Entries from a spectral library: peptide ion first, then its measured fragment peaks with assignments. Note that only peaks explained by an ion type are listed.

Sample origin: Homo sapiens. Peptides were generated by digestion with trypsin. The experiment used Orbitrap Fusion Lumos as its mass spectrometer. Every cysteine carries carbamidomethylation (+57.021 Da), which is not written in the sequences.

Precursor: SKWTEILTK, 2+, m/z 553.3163
129.103 = 100 "y1-H2O"
130.087 = 12 "y1-NH3"
147.113 = 16 "y1"
159.093 = 10 "immonium W"
216.135 = 30 "b2"
248.161 = 14 "y2"
402.213 = 11 "b3"
474.329 = 13 "y4"
704.421 = 27 "y6"
890.500 = 84 "y7"
How sure: firm, 98%